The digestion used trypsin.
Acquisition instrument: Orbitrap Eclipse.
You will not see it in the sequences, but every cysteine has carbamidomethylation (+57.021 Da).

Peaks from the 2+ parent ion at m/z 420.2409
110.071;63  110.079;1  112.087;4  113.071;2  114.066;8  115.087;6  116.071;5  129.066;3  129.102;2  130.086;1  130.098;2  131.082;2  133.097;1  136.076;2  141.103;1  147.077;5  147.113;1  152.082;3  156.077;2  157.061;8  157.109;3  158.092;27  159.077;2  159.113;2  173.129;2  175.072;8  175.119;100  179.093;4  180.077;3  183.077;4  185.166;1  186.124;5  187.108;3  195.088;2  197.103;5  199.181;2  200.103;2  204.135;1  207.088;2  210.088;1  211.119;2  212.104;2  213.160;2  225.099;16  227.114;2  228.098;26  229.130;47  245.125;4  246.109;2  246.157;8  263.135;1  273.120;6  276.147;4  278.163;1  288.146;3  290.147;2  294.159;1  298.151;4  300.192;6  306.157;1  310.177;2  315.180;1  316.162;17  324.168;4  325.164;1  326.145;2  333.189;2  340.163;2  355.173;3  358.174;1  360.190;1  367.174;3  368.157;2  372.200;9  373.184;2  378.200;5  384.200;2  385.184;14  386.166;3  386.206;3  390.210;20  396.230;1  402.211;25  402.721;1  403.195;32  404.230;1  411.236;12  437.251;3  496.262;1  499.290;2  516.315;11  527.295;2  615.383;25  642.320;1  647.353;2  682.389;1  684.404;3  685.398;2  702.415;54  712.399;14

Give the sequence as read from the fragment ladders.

From precursor m/z 420.2409 and charge 2+, the neutral mass comes to 838.467 Da.

y series, read from the C-terminus, beginning at water plus a proton (19.018):
y1 175.119: +156.101 = R
y2 290.147: +115.028 = D
y4 516.315: +226.168 = a mass that would fit L/I + L/I
y5 615.383: +99.068 = V
y6 702.415: +87.032 = S
From the end of the y ladder to the whole peptide (MH+): 137.06 = H

The b ladder begins at 1.007 (a proton) and is read from the N-terminus:
b2 225.099: +224.092 = a gap that fits H + S (order open)
b3 324.168: +99.069 = V
b4 437.251: +113.083 = L/I
Step from the final b ion to the whole peptide (MH+ - H2O): 384.21 = a gap, left open

Joining the ladders at b 437.251 and y 290.147: 113.08 = L/I

The peptide HSVLIDR is the match, with a theoretical mass of 838.466 Da. Telling L from I takes more than these masses.

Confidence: 0.99
Annotation:
m/z 110.071: immonium H
m/z 112.087: immonium R-17
m/z 157.109: y1-18
m/z 158.092: y1-17
m/z 159.113: int. SV-28
m/z 175.119: y1
m/z 185.166: int. VL-28
m/z 187.108: int. SV
m/z 197.103: a2
m/z 207.088: b2-18
m/z 213.160: int. VL
m/z 225.099: b2
m/z 273.120: y2-17
m/z 290.147: y2
m/z 300.192: int. SVL
m/z 306.157: b3-18
m/z 324.168: b3
m/z 333.189: b6^2+
m/z 386.206: y3-17
m/z 411.236: parent-18^2+
m/z 437.251: b4
m/z 499.290: y4-17
m/z 516.315: y4
m/z 615.383: y5
m/z 647.353: b6-18
m/z 684.404: y6-18
m/z 702.415: y6